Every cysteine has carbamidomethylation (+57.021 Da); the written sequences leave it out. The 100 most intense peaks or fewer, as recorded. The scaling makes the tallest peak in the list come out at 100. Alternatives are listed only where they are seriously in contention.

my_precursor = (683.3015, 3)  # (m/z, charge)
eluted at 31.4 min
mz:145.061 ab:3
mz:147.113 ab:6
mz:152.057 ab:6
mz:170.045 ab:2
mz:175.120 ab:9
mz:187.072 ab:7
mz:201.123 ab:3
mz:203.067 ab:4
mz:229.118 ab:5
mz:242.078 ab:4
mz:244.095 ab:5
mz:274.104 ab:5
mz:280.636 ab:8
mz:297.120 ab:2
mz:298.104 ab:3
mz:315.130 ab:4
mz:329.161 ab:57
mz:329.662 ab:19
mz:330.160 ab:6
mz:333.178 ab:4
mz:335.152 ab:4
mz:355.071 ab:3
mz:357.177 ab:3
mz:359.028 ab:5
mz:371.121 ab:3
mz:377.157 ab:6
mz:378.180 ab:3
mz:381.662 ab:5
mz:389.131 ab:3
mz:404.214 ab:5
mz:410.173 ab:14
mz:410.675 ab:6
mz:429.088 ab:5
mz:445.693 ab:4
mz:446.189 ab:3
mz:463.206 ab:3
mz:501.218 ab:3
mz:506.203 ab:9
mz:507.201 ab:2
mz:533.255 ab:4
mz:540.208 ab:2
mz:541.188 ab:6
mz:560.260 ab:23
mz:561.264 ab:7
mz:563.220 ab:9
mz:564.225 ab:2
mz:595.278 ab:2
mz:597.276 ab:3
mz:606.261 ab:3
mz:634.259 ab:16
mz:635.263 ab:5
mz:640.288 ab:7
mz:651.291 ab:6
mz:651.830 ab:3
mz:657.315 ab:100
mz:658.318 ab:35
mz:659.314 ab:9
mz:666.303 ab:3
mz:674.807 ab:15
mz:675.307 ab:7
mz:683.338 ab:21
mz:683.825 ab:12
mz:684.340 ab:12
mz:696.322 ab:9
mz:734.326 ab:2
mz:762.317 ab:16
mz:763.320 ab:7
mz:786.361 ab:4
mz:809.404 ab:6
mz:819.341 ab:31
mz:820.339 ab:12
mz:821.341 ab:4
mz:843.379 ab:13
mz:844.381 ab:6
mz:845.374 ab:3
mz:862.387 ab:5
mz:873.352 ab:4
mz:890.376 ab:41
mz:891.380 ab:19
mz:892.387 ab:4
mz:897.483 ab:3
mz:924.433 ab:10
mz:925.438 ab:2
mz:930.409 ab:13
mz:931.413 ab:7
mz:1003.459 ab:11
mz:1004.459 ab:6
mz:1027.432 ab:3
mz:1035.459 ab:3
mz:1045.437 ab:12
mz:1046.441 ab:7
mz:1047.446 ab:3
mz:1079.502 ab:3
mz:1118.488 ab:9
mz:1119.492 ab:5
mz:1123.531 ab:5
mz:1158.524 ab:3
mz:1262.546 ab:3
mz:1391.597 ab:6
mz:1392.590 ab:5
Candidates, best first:
* [-17.0265]-QQHEGAQGALDSGEPPQCR [confident]
Mods: cyclisation to pyroglutamate on the N-terminus
Calculated monoisotopic mass: 2046.8814 Da
Precursor error: +0.6 ppm
Bond coverage: 16 of 18
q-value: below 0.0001
Organism: Homo sapiens
Observed mass: 2046.883 Da
Interpreted peaks:
ion	m/z
y5	657.315
y5^2	329.161
b9	890.376
y5 isotope	658.318
b8	819.341
y4	560.260
b9 isotope	891.380
y5^2 isotope	329.662
b7	762.317
b6	634.259
b8^2	410.173
y8	930.409
y7	843.379
b8 isotope	820.339
y9	1045.437
b10	1003.459
b11	1118.488
b4	506.203
b5	563.220
y1	175.120
y4^2	280.636
EG internal	187.072
y5-NH3	640.288
b7 isotope	763.320
y4 isotope	561.264
y9 isotope	1046.441
y8 isotope	931.413
y7 isotope	844.381
b3	377.157
y5^2 2nd isotope	330.160
b14	1391.597
b8^2 isotope	410.675
b10 isotope	1004.459
LD internal	229.118
b11 isotope	1119.492
a9	862.387
b6 isotope	635.263
b14 isotope	1392.590
b7^2	381.662
SGE internal	274.104
y6	786.361
DS internal	203.067
b9-NH3	873.352
b9 2nd isotope	892.387
y2	335.152
b9^2	445.693
b8 2nd isotope	821.341
y3	463.206
b13	1262.546
LD-CO internal	201.123
SG internal	145.061
y10	1158.524
y9 2nd isotope	1047.446
DSGE internal	389.131
y9-H2O	1027.432
a6	606.261
GALD internal	357.177
b5 isotope	564.225
a7	734.326
Likely also present: QDAQDLYEAGEK (2+, m/z 683.81): y1 147.113, b2 244.095, b3 315.130, y3 333.178, y4 404.214, y5 533.255, y6 696.322, y7 809.404, y8 924.433, y10 1123.531

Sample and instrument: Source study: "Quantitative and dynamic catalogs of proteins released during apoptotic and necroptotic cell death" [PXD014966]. The analysed material came from Homo sapiens. Sample details: treatment: vehicle (DMSO); time: 7 h; method: label-free. Digested with trypsin. Fragmentation was carried out by HCD.